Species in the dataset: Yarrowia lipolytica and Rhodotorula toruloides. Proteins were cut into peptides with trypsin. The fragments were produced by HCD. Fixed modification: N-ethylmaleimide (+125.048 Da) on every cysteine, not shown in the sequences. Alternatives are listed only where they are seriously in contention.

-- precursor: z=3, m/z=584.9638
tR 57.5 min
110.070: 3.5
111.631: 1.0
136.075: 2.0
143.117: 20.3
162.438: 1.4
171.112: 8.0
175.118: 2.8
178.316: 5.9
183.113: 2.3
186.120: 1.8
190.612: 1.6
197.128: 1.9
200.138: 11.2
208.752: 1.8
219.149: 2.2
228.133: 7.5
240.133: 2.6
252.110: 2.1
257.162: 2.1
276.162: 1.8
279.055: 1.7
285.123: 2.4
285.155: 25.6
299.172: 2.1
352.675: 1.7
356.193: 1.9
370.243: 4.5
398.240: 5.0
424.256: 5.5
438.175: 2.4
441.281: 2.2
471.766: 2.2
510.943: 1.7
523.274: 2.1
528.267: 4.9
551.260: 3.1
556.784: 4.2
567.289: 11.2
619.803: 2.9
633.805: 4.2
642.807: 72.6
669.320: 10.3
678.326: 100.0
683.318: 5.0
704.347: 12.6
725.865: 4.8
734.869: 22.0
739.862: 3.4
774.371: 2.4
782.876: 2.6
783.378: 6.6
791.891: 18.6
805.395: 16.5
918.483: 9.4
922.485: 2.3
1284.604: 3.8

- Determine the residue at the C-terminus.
  R, that is, arginine.

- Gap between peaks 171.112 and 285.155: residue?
  The gap equals 114.043 and corresponds to asparagine (N), which has a residue mass of 114.043.

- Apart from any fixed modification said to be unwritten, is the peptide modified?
  Nope.

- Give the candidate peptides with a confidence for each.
  GLNLADGGHLTHGAYTR
How sure: 0.99

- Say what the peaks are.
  [(678.326, "y13^2+"), (642.807, "y12^2+"), (285.155, "b3"), (734.869, "y14^2+"), (143.117, "a2"), (791.891, "y15^2+"), (805.395, "y7"), (704.347, "y6"), (200.138, "int LN-28"), (567.289, "y5"), (669.320, "y13-18^2+"), (918.483, "y8"), (171.112, "b2"), (228.133, "int LN"), (783.378, "y15-17^2+"), (398.240, "b4"), (528.267, "y9^2+"), (725.865, "y14-18^2+"), (370.243, "a4"), (633.805, "y12-18^2+"), (556.784, "y10^2+"), (1284.604, "y12"), (110.070, "imm(H)"), (175.118, "y1"), (782.876, "y15-18^2+"), (299.172, "int NLA"), (257.162, "a3"), (252.110, "int GGH"), (136.075, "imm(Y)"), (352.675, "y6^2+")]